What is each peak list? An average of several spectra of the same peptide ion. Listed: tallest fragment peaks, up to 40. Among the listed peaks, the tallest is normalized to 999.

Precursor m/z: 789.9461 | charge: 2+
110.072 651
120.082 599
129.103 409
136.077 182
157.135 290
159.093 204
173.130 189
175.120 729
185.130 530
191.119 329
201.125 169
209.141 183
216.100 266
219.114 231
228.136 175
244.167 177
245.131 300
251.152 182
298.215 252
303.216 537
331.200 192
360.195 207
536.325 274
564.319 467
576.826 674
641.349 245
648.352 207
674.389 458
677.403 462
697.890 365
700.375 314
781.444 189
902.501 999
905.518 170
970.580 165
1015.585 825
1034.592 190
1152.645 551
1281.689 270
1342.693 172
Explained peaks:
110.07,imm. H
157.14,a2
175.12,y1
185.13,b2
251.15,int. HL
298.22,b3
303.22,y2
536.33,a5
564.32,b5
576.83,y9++
641.35,y10++
674.39,y5
677.40,b6
697.89,y11++
781.44,prec-NH3++
902.50,y7
905.52,b8
1015.59,y8
1152.65,y9
1281.69,y10
Proposed peptide: ALLEHLIDELEKR
Probability correct: 0.99
Intensity explained: 65%
Bonds covered: 8 of 12
Protein match: [Ribosomal protein bS18]-alanine N-acetyltransferase (rimI, P0A944)
Protein positions: 83-95

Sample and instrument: Biological source: Escherichia coli. Spectra were acquired by HCD fragmentation.